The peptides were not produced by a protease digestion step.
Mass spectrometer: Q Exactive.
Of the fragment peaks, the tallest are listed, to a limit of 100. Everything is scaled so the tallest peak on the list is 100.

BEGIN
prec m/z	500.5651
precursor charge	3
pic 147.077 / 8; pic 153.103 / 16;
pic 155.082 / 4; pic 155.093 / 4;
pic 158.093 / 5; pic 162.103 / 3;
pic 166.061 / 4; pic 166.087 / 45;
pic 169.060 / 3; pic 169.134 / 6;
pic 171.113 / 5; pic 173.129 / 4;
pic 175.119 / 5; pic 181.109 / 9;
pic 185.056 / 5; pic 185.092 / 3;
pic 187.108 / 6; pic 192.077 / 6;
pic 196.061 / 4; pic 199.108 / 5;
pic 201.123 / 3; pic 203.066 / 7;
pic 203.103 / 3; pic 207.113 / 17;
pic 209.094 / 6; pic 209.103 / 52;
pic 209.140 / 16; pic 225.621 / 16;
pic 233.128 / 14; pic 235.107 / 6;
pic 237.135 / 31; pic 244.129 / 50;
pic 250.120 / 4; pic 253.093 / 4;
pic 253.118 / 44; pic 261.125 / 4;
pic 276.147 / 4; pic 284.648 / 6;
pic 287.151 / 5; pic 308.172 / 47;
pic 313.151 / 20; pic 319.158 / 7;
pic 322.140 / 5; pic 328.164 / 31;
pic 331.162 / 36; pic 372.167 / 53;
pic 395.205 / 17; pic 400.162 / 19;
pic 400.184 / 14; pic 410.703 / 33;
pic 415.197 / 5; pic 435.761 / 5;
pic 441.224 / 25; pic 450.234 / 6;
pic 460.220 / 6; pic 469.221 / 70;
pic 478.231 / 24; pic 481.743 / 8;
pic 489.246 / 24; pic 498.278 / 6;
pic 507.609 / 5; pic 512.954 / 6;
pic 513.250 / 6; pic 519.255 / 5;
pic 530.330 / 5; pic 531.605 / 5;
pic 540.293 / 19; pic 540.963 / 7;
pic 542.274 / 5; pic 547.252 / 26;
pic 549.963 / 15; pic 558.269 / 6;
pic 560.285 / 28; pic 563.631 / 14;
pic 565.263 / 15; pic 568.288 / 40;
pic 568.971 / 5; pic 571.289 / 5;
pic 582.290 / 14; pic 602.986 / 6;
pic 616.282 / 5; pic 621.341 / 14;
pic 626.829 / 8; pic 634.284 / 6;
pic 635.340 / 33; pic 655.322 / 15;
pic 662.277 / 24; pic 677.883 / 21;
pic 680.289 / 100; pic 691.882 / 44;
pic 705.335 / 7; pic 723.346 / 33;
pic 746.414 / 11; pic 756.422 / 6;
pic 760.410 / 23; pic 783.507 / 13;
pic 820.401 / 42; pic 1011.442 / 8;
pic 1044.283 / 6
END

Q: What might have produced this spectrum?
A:
* KDSFSDPYAHVSF | 0.99

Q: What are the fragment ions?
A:
* 166.087 = y1
* 253.118 = y2
* 489.246 = y4
* 560.285 = y5
* 723.346 = y6
* 820.401 = y7
* 410.703 = y7^2
* 244.129 = b2
* 331.162 = b3
* 478.231 = b4
* 565.263 = b5
* 680.289 = b6
* 1011.442 = b9
* 235.107 = y2-H2O
* 542.274 = y5-H2O
* 705.335 = y6-H2O
* 313.151 = b3-H2O
* 460.220 = b4-H2O
* 547.252 = b5-H2O
* 662.277 = b6-H2O
* 450.234 = a4
* 308.172 = internal AHV
* 322.140 = internal SFS
* 372.167 = internal YAH
* 395.205 = internal AHVS
* 469.221 = internal PYAH
* 568.288 = internal PYAHV
* 655.322 = internal PYAHVS

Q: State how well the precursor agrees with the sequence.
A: The m/z calculates to 500.5649, so the error is +0.4 ppm.

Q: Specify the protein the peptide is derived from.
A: Myoferlin (Myof, Q69ZN7, Mus musculus), residues 1143 to 1155.